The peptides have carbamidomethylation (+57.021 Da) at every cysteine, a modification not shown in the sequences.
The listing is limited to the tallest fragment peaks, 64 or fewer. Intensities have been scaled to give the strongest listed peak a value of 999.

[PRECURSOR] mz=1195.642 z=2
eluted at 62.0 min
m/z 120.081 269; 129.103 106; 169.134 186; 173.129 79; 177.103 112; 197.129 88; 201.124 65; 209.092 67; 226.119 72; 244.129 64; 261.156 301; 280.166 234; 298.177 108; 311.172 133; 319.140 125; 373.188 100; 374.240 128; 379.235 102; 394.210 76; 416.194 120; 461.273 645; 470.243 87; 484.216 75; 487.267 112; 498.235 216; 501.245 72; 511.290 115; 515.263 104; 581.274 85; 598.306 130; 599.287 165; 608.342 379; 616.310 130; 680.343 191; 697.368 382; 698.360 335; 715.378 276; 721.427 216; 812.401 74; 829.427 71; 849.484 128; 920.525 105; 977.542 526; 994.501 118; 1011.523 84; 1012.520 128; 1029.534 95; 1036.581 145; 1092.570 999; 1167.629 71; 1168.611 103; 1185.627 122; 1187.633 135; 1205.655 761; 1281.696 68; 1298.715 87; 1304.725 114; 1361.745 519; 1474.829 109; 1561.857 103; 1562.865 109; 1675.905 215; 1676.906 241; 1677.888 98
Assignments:
ion	m/z
immonium F	120.08
y1-H2O	129.10
PV-CO internal	169.13
VT-CO internal	173.13
a2	177.10
PV internal	197.13
VT internal	201.12
y2-NH3	244.13
y2	261.16
PVT-H2O internal	280.17
PVT internal	298.18
NPV internal	311.17
b3	319.14
y3	374.24
b4	416.19
y4	461.27
a5	487.27
b5-NH3	498.24
PVTVN internal	511.29
b5	515.26
b6-H2O	598.31
b6-NH3	599.29
y5	608.34
b6	616.31
b7-H2O	697.37
b7	715.38
y6	721.43
b8-NH3	812.40
b8	829.43
y7	849.48
y8	920.53
y9	977.54
b10-H2O	1011.52
b10-NH3	1012.52
b10	1029.53
y20^2	1036.58
y10	1092.57
b12-NH3	1168.61
b12	1185.63
y11	1205.66
b13-NH3	1281.70
b13	1298.72
y12	1304.73
y13	1361.75
y14	1474.83
y15	1561.86
y15 iso1	1562.87
y16	1675.91
y16 iso1	1676.91
Suggested sequence: GFNPVTVNSLGVLN(deam)GAQLFSLNK, probability 0.99
Modifications: deamidation on N14
Chemical formula: C108H172N28O33
Intensity explained: 85%
Bond coverage: 19 of 22
Organism: Homo sapiens

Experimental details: Origin (species): Homo sapiens. Peptides were generated by digestion with trypsin. Method used for fragmentation: HCD.